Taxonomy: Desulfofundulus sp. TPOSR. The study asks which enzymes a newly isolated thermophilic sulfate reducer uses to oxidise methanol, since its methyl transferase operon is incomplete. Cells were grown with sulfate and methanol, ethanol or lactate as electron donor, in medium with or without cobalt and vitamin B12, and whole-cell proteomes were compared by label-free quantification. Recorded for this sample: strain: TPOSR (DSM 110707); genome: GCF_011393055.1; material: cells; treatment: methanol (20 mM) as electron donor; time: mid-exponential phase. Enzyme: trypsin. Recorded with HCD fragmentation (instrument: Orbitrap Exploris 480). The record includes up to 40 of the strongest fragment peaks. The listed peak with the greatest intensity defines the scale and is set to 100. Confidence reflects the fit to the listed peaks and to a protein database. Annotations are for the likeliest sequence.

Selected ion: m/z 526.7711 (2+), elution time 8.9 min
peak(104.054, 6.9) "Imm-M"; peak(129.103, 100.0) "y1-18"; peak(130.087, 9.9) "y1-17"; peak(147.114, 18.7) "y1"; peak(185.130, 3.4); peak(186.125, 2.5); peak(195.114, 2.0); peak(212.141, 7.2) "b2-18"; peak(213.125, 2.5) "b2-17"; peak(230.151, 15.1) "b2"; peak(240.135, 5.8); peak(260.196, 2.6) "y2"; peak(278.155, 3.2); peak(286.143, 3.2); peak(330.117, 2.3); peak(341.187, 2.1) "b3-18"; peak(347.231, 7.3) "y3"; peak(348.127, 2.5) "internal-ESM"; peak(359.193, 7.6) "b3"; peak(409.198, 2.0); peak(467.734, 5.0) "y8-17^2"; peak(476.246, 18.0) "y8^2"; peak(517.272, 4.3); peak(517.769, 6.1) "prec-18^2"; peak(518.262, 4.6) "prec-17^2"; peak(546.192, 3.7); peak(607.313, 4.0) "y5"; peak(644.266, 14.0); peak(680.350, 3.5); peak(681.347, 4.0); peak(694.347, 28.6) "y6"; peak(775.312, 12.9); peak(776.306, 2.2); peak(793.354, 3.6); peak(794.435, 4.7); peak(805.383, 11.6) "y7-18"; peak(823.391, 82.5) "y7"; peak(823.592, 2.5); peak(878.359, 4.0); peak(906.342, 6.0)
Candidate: TKESMESIK, confident, 99%
PTMs: none
Calculated mass: 1051.5220 Da
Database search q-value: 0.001
Precursor neutral mass: 1051.528 Da
Order not shown by the fragments: M5-E6